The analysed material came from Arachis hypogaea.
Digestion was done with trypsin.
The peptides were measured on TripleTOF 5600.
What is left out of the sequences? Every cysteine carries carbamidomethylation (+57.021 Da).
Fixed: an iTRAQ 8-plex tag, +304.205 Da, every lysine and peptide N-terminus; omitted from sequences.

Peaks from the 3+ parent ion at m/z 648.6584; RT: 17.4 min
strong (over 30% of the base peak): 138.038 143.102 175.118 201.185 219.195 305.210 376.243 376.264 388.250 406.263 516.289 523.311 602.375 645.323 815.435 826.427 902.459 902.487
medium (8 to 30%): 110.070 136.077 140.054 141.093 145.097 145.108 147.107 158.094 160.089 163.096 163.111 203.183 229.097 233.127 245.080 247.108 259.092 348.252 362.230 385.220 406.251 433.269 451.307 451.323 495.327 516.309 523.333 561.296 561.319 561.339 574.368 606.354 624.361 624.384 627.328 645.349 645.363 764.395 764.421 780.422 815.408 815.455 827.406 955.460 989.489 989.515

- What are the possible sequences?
  AFTSDESSGLENNIR
Confidence: very strong

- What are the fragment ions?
  b1 376.24, b2 523.31, y5 645.32, y1 175.12, y8 902.46, y7 815.44, cleaved tag 305.21, b5 826.43, y4 516.29, y9 989.49, a2 495.33, b6 955.46, y5-H2O 627.33, b3-H2O 606.35, a1 348.25, y3-NH3 385.22, y1-NH3 158.09, b3 624.36

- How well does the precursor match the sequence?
  Against the calculated m/z of 648.6586, the error is -0.3 ppm.

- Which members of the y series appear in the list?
  y1, y4, y5, y7, y8 and y9.

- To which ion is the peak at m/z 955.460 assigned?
  m/z 955.460 = b6; the first 6 residues (AFTSDE), charge 1+.